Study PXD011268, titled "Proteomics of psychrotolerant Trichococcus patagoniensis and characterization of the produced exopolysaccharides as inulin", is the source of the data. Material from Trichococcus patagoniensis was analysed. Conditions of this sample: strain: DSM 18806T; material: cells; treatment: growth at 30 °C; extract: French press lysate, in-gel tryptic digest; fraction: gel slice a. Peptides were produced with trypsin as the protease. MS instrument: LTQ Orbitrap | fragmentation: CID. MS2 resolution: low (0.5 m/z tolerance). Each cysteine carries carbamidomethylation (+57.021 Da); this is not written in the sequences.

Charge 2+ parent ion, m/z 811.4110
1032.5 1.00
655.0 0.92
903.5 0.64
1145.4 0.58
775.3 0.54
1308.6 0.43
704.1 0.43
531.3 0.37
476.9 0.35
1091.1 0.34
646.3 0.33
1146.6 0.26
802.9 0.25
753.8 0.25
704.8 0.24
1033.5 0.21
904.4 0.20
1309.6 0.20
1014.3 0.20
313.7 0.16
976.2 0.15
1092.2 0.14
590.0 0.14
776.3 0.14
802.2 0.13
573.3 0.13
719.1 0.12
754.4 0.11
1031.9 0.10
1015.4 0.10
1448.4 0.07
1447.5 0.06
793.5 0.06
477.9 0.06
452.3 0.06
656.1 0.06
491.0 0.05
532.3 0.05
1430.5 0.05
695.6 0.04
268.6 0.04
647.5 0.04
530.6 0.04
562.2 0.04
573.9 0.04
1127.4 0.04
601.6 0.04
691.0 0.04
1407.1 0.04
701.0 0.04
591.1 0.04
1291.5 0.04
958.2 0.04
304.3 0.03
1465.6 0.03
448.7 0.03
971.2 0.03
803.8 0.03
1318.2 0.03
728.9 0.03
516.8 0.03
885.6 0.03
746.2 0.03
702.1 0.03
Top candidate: DVVYIEKEDNLER 0.99
Modifications: none
Formula: C70H112N18O26
Error: +4.9 ppm
Intensity explained: 76%
Bond coverage: 11 of 12
Organism: Trichococcus patagoniensis
Stretches of unproven order: N10-L11
Peak identities: 304.3 -> y2 | 452.3 -> y7^2+ | 476.9 -> b4 | 477.9 -> b4 13C | 516.8 -> y8^2+ | 531.3 -> y4 | 532.3 -> y4 13C | 562.2 -> a5 | 573.3 -> y9^2+ or b5-NH3 | 590.0 -> b5 | 591.1 -> b5 13C | 646.3 -> y5 | 647.5 -> y5 13C | 655.0 -> y10^2+ | 704.1 -> y11^2+ | 719.1 -> b6 | 753.8 -> y12^2+ | 775.3 -> y6 | 776.3 -> y6 13C | 802.2 -> prec-H2O^2+ | 903.5 -> y7 | 904.4 -> y7 13C | 976.2 -> b8 | 1014.3 -> y8-H2O | 1015.4 -> y8-H2O 13C | 1032.5 -> y8 | 1033.5 -> y8 13C | 1127.4 -> y9-H2O | 1145.4 -> y9 | 1291.5 -> y10-NH3 | 1308.6 -> y10 | 1309.6 -> y10 13C | 1430.5 -> b12-NH3 | 1447.5 -> b12